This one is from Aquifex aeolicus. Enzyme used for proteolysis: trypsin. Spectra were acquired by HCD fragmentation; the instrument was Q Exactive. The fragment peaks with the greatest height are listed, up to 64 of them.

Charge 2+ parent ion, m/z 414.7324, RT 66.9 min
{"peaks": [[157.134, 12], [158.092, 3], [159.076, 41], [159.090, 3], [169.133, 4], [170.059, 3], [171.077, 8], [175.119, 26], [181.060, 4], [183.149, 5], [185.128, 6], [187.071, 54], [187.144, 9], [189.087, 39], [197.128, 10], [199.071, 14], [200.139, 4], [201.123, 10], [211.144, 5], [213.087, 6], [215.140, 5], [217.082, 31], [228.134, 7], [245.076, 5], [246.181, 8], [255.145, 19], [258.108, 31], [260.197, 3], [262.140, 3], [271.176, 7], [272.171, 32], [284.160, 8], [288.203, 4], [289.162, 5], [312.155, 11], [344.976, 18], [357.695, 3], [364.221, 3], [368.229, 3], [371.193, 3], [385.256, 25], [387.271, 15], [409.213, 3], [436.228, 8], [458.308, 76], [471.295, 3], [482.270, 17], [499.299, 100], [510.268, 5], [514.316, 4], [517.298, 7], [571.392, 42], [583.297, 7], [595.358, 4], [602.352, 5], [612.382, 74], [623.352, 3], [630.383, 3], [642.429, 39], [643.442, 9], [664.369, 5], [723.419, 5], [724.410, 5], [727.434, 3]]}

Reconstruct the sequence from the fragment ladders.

Charge 2+ and m/z 414.7324 put the neutral mass of the precursor at 827.450 Da.

For the y series, read from the C-terminus and start from water plus a proton (19.018):
y1 175.119: +156.101 = R
y2 272.171: +97.052 = P
y3 385.256: +113.085 = L/I
y4 499.299: +114.043 = N
y5 612.382: +113.083 = L/I
Step from the last y ion to MH+: 216.08 = tentatively D + T, or E + S, order unknown

That gives [gap 216.08]LNLPR; these steps do not settle the rest. L stands for leucine or isoleucine, which have the same mass.

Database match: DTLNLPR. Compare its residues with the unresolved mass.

216.08 Da is DT, whose residues add up to 216.075.
Its calculated mass is 827.450 Da, and the precursor gives 827.450.

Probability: 0.99
Assigned peaks: [(158.092, "y1-NH3"), (175.119, "y1"), (183.149, "int(LP-CO)"), (187.144, "int(TL-CO)"), (189.087, "a2"), (197.128, "int(TL-H2O)"), (199.071, "b2-H2O"), (200.139, "int(LN-CO)"), (211.144, "int(LP)"), (215.140, "int(TL)"), (217.082, "b2"), (228.134, "int(LN)"), (255.145, "y2-NH3"), (272.171, "y2"), (312.155, "b3-H2O"), (368.229, "y3-NH3"), (385.256, "y3"), (482.270, "y4-NH3"), (499.299, "y4"), (595.358, "y5-NH3"), (612.382, "y5")]